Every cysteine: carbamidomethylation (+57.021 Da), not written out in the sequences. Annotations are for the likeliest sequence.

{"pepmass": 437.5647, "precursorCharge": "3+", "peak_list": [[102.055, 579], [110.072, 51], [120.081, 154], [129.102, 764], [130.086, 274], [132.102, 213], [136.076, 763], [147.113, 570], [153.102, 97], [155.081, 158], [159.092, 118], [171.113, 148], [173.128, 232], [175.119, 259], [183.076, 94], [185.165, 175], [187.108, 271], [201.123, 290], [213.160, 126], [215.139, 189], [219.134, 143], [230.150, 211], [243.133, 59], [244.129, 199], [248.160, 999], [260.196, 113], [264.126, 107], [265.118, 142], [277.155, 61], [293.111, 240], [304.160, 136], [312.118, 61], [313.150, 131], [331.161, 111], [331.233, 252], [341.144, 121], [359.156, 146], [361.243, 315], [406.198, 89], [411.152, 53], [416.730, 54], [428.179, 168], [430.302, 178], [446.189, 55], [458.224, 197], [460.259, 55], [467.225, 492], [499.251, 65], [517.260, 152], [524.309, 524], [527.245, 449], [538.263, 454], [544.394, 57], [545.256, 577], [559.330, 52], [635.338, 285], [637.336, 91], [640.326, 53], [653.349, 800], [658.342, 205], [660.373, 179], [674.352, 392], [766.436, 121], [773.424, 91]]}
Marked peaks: 175.12 y1, 304.16 y2, 467.23 y3, 538.26 y4, 637.34 y5, 460.26 b4, 559.33 b5, 674.35 b6, 773.42 b7, 102.06 imm(E), 120.08 imm(F), 136.08 imm(Y)
Match: KPFSVDVAYER (99%)
Modified residues: none
Chemical formula: C60H91N15O18
Calculated mass: 1309.6667 Da
Precursor error: +4.3 ppm
Intensity explained: 24%
Cleavages seen: 7 of 10
Source protein: Actin-related protein 3 (NEMVEDRAFT_v1g165941, A7S3B3)
Location: 265-275
Measured neutral mass: 1309.672 Da

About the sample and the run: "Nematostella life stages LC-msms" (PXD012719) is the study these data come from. The sample was obtained from Nematostella vectensis. The digesting enzyme was trypsin. MS used: Q Exactive. Fragments with a clear isotope pattern were recalculated as singly charged ions.